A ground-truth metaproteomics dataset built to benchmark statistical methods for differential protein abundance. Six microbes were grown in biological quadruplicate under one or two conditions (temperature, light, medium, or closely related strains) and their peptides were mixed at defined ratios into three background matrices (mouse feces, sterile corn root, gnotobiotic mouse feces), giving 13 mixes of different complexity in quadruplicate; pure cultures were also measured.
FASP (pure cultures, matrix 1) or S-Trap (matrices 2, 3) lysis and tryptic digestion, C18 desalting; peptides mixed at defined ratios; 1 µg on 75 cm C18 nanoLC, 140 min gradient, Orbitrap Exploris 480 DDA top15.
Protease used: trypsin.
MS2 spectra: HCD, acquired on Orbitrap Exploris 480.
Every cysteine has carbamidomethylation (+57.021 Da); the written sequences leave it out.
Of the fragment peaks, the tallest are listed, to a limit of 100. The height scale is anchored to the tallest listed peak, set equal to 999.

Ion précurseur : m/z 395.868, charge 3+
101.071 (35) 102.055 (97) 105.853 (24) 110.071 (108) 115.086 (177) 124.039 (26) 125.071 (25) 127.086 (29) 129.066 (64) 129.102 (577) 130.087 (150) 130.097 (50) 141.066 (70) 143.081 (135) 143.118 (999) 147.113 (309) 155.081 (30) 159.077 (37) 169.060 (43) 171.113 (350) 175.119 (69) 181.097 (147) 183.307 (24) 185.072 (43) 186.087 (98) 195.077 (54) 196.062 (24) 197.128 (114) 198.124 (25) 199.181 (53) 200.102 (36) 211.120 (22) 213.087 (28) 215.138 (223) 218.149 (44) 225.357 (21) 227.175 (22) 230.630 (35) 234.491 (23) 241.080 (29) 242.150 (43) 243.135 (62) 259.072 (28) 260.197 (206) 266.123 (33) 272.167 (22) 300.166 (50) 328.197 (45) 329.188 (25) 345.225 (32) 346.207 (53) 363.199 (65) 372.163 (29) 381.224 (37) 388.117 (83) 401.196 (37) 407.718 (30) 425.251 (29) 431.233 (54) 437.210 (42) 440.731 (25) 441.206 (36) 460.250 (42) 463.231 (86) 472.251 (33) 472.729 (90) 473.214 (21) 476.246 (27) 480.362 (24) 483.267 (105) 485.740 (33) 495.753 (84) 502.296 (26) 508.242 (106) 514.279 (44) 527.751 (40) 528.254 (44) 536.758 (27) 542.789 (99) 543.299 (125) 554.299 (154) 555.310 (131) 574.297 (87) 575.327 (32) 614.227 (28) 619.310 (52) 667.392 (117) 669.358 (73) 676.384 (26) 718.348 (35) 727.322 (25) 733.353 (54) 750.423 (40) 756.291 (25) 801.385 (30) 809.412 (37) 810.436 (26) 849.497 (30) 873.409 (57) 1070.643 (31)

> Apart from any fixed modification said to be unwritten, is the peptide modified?
Yes, report oxidation on M4.

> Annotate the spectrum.
Q immonium 101.071
E immonium 102.055
H immonium 110.071
y1-H2O 129.102
y1-NH3 130.087
y1 147.113
a2 215.138
y2 218.149
b2 243.135
y3-H2O 328.197
y3-NH3 329.188
y3 346.207
y7^2+ 407.718
y8-H2O^2+ 463.231
y4 483.267
y9-H2O^2+ 527.751
y9-NH3^2+ 528.254
y9^2+ 536.758
y5 554.299
y6 667.392
y7-CH4SO 750.423

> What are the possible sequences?
LEEM(ox)LAHQAK (prob. 99%)

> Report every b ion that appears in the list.
b2.

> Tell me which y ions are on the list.
y1, y2, y3, y4, y5, y6, y7 and y9.

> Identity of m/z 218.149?
The identity of the m/z 218.149 peak is y2: the last 2 residues (AK), charge 1+.

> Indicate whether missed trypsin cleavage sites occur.
None present.